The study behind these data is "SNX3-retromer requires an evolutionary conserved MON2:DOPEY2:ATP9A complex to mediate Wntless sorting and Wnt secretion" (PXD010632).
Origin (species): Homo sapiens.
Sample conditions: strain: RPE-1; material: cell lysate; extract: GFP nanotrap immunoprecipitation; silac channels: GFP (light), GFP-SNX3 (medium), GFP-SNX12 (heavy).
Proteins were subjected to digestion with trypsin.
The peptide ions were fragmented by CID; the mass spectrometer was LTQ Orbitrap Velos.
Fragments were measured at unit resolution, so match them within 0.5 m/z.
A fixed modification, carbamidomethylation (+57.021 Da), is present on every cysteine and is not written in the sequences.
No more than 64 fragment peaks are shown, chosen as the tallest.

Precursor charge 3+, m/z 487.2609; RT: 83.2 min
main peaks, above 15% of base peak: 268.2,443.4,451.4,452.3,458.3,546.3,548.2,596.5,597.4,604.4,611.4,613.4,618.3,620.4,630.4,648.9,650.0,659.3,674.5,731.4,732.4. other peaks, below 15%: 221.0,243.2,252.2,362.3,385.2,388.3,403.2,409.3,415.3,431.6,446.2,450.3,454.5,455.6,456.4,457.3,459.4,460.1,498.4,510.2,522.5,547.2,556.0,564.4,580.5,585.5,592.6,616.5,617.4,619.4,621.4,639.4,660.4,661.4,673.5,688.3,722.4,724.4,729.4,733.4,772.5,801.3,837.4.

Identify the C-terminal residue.
Residue: lysine (K).

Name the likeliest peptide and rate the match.
YGEDSK[Label:13C(6)15N(2)]LIYDLK[Label:13C(6)15N(2)] - secure

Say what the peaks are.
648.9 [y11++], 620.4 [y10++], 268.2 [y2], 546.3 [y4], 659.3 [y5], 556.0 [y9++], 498.4 [y8++], 772.5 [y6], 547.2 [y4 isotope], 688.3 [b6], 801.3 [b7], 221.0 [b2]